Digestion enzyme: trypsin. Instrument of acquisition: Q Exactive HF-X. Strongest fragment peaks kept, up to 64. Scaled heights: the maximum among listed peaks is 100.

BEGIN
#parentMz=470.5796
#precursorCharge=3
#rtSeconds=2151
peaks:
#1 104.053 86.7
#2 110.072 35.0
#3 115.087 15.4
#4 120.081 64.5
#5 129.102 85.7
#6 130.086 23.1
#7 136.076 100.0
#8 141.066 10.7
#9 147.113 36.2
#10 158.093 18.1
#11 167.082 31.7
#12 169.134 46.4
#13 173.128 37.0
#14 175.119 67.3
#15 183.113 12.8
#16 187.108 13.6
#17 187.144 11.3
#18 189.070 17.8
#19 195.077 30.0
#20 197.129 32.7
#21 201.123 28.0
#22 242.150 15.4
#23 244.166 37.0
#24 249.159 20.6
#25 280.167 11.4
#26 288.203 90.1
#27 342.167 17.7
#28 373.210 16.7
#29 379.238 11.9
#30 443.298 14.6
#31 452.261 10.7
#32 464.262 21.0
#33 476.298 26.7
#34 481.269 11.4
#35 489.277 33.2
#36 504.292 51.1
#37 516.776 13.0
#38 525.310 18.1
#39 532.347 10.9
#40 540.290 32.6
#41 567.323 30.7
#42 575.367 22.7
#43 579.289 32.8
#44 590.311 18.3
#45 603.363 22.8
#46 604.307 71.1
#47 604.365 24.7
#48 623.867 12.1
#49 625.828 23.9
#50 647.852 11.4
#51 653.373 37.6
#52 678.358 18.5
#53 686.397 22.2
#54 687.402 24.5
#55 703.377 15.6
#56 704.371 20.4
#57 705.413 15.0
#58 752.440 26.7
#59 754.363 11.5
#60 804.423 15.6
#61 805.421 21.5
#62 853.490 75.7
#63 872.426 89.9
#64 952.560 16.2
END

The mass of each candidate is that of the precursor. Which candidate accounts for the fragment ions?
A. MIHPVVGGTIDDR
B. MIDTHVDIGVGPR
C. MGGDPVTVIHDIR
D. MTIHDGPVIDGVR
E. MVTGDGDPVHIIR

MGGDPVTVIHDIR, listed as C. The counts of b and y ions that match are 1 for A, 1 for B, 9 for C, 2 for D and 3 for E.

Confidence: 0.99
What each peak is: imm M (104.05); imm H (110.07); y1-NH3 (158.09); y1 (175.12); b2 (189.07); y2 (288.20); y9++ (525.31); y4 (540.29); y5 (653.37); y6 (752.44); y7 (853.49); y8 (952.56)